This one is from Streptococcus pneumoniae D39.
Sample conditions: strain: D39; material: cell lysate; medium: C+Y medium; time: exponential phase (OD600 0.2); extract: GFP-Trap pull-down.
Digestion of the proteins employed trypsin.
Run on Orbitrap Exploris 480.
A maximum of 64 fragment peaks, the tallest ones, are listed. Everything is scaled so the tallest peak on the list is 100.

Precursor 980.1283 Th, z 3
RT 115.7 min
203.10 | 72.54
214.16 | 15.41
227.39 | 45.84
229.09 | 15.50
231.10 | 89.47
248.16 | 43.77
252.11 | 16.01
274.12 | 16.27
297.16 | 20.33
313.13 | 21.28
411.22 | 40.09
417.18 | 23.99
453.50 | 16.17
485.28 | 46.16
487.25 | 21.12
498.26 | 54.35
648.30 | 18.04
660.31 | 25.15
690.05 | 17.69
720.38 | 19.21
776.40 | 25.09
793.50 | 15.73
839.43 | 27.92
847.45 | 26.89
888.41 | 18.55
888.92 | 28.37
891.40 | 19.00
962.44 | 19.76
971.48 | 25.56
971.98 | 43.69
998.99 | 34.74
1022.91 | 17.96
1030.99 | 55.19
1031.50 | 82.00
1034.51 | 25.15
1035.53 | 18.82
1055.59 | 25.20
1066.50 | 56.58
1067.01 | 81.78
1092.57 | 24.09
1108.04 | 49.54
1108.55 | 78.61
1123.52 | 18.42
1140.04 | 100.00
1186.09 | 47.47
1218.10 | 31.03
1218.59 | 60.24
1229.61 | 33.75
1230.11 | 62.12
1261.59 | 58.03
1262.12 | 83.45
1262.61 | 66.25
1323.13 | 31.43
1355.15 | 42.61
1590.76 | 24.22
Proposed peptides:
1. TEWSGVFAGLDADRYNM(+15.99)AVNNLSYTK (90%)
Calculated mass: 2937.3603 Da
Intensity explained: 58%
Cleavages seen: 11 of 25
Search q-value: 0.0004
From protein: ABC transporter, substrate-binding protein (SPD_0150, A0A0H2ZR50)
Position in protein: 84-109
Peak identities:
203.10 | 72.54 [a2]
214.16 | 15.41 [unassigned]
227.39 | 45.84 [unassigned]
229.09 | 15.50 [unassigned]
231.10 | 89.47 [b2]
248.16 | 43.77 [y2]
252.11 | 16.01 [unassigned]
274.12 | 16.27 [unassigned]
297.16 | 20.33 [unassigned]
313.13 | 21.28 [unassigned]
411.22 | 40.09 [y3]
417.18 | 23.99 [b3]
453.50 | 16.17 [unassigned]
485.28 | 46.16 [unassigned]
487.25 | 21.12 [unassigned]
498.26 | 54.35 [y4]
648.30 | 18.04 [unassigned]
660.31 | 25.15 [b6]
690.05 | 17.69 [unassigned]
720.38 | 19.21 [unassigned]
776.40 | 25.09 [unassigned]
793.50 | 15.73 [unassigned]
839.43 | 27.92 [y7]
847.45 | 26.89 [unassigned]
888.41 | 18.55 [y15^2]
888.92 | 28.37 [unassigned]
891.40 | 19.00 [unassigned]
962.44 | 19.76 [unassigned]
971.48 | 25.56 [unassigned]
971.98 | 43.69 [unassigned]
998.99 | 34.74 [y18-64^2]
1022.91 | 17.96 [unassigned]
1030.99 | 55.19 [y18^2]
1031.50 | 82.00 [y18^2+i]
1034.51 | 25.15 [y19-64^2]
1035.53 | 18.82 [unassigned]
1055.59 | 25.20 [unassigned]
1066.50 | 56.58 [y19^2]
1067.01 | 81.78 [y19^2+i]
1092.57 | 24.09 [y10-64]
1108.04 | 49.54 [y20-64^2]
1108.55 | 78.61 [y20-64^2+i]
1123.52 | 18.42 [unassigned]
1140.04 | 100.00 [y20^2]
1186.09 | 47.47 [y22-64^2]
1218.10 | 31.03 [y22^2]
1218.59 | 60.24 [unassigned]
1229.61 | 33.75 [y23-64^2]
1230.11 | 62.12 [y23-64^2+i]
1261.59 | 58.03 [y23^2]
1262.12 | 83.45 [unassigned]
1262.61 | 66.25 [unassigned]
1323.13 | 31.43 [unassigned]
1355.15 | 42.61 [unassigned]
1590.76 | 24.22 [unassigned]